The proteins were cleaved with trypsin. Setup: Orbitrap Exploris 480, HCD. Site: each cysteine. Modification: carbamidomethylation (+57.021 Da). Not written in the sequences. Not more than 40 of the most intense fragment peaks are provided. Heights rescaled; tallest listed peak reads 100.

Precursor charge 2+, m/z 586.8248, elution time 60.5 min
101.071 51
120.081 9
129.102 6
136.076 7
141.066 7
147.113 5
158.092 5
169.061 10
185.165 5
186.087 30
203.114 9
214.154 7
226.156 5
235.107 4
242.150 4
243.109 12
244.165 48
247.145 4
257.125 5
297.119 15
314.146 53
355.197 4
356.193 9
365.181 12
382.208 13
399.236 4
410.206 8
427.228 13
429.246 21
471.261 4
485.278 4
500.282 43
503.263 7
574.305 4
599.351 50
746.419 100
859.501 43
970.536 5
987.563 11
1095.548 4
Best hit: ANQLFVAGQPK [very high, 99%]
Mods: none | Elemental formula: C53H85N15O15 | Theoretical neutral mass: 1171.6350 Da | Mass error: +0.1 ppm | Bonds covered: 8 of 10 | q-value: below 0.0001 | Neutral mass: 1171.635 Da
Peaks accounted for: 746.419 is y7+, 314.146 is b3+, 101.071 is immonium Q, 599.351 is y6+, 244.165 is y2+, 500.282 is y5+, 859.501 is y8+, 186.087 is b2+, 429.246 is y4+, 297.119 is b3-NH3+, 427.228 is b4+, 243.109 is int NQ, 987.563 is y9+, 169.061 is b2-NH3+, 120.081 is immonium F, 356.193 is int NQL, 410.206 is b4-NH3+, 503.263 is int NQLF, 214.154 is int QL-CO, 129.102 is y1-H2O+, 226.156 is y2-H2O+, 970.536 is y9-NH3+, 147.113 is y1+, 257.125 is int AGQ, 158.092 is a2+, 242.150 is int QL, 247.145 is int FV, 399.236 is a4+, 355.197 is y3-NH3+